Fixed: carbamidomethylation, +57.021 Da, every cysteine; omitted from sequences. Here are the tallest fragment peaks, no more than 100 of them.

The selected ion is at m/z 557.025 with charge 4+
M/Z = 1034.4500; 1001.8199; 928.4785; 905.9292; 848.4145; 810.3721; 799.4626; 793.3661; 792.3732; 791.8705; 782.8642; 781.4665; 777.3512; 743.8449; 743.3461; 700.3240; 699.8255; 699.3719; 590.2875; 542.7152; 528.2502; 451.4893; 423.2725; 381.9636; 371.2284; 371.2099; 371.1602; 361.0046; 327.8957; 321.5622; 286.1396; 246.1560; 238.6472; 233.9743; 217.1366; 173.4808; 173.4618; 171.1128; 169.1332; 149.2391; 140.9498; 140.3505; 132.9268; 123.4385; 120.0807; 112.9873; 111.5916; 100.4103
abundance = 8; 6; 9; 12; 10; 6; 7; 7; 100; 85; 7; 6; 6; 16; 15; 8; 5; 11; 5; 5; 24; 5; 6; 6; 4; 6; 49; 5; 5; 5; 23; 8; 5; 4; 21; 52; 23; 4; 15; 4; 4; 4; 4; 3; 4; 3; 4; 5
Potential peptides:
  LMGLDLPSGGHLSHGYQTDAR (probable, 90%)
Modified residues: none
Chemical formula: C95H149N29O31S
Calculated monoisotopic mass: 2224.0695 Da
Explained intensity: 55%
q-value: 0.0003
Precursor neutral mass: 2224.071 Da
Stretches of unproven order: L1-L4, G9-H14, G15-Y16, Q17-D19, A20-R21
Peak labels: y2 +AR (246.1560); y5 +QTD (590.2875); y7 +GY (810.3721); y13++ (699.8255); y14++ +S (743.3461); y15++ +P (791.8705); y15+++ (528.2502); y16++ +L (848.4145); y17++ +D (905.9292); y7-H2O (792.3732); y15-H2O++ (782.8642); a2 (217.1366); int GL (171.1128); int GLD (286.1396); y13++ M+1 (700.3240); y14++ M+1 (743.8449)

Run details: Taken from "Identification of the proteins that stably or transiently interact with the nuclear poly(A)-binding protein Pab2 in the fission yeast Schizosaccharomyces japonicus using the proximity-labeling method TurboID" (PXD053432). The material is from Schizosaccharomyces japonicus. The sample: material: vegetative cells; genotype: Pab2-TurboID fusion; treatment: bait: Pab2-TurboID proximity labeling; extract: streptavidin enrichment of biotinylated proteins. The protease used was trypsin. Instrument used: Orbitrap Fusion. Fragmentation used: HCD.